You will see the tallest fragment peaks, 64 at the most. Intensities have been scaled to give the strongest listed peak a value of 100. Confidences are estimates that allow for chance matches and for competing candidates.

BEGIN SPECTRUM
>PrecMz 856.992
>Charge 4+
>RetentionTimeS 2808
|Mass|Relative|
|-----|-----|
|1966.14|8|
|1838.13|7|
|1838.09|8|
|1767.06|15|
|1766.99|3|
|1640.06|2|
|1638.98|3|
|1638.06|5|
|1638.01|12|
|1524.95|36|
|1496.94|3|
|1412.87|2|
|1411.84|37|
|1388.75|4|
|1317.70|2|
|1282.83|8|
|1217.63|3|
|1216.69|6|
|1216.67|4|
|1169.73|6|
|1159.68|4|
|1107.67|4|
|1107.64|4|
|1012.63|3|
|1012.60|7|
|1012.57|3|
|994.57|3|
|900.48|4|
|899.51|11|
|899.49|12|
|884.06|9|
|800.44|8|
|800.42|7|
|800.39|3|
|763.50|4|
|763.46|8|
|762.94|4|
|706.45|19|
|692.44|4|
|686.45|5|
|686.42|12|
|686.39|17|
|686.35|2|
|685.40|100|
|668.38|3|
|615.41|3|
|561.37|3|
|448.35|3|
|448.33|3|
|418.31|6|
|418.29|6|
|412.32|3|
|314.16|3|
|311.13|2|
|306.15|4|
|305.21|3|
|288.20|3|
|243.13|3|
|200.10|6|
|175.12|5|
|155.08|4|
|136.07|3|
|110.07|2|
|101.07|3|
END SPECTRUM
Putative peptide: [+304.2054]-IGLVRPGTALELLEAQAATGFIVDPVSNLR
Estimated confidence: 99%
Mods: an iTRAQ 8-plex tag on the N-terminus
Chemical formula: C147[13C]7H258N41[15N]O45
Monoisotopic mass: 3423.9396 Da
Matched intensity: 61%
Bond coverage: 17 of 29
Protein match: SH3 domain-containing protein (DSP, A0ABI7XPD1)
Protein positions: 2289-2318
Protein's organism: Felis catus
Neutral mass: 3423.939 Da
Order not shown by the fragments: I1-A9, G20-F21, P25-N28
Matched peaks: 175.12 y1; 200.10 internal AQ; 288.20 y2; 668.38 y6-NH3; 685.40 y6; 706.45 b11^2; 800.42 y7; 899.49 y8; 994.57 y9-H2O; 1012.57 y9; 1169.73 b9; 1216.67 y11; 1282.83 b10; 1317.70 y12; 1388.75 y13; 1411.84 b11; 1496.94 a12; 1524.95 b12; 1638.01 b13; 1767.06 b14; 1838.09 b15; 1966.14 b16

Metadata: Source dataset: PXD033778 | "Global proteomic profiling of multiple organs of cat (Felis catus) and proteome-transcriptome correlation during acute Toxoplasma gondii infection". The sample was taken from Felis catus. The proteins were cleaved with trypsin. Instrument of acquisition: TripleTOF 5600.